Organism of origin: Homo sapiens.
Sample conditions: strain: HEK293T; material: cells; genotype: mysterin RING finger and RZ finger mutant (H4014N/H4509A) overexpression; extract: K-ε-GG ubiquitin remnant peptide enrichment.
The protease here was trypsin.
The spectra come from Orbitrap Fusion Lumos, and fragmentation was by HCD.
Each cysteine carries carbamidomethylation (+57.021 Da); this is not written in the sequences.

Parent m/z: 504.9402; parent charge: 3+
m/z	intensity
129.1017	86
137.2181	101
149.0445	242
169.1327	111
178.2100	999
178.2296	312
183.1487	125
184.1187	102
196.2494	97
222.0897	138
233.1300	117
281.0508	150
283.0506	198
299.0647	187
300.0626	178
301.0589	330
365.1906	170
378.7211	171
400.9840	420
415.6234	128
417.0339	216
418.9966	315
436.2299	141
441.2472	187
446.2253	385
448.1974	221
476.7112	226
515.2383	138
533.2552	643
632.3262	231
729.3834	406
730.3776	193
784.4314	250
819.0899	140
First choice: APLK(gg)PYPVSPSDK 90%
Theoretical neutral mass: 1511.7984 Da
Precursor mass error: +0.2 ppm
Backbone bonds with an ion: 4 of 12
Protein: Isoleucine--tRNA ligase, cytoplasmic (IARS1, P41252)
Position in protein: 1039-1051
Taxon: Homo sapiens
Precursor neutral mass: 1511.799 Da
Assigned peaks:
y1-18	129.1017
y7(2+)	365.1906
b7(2+)	441.2472
y4	446.2253
y5-18	515.2383
y5	533.2552
y6	632.3262
y7	729.3834
b6	784.4314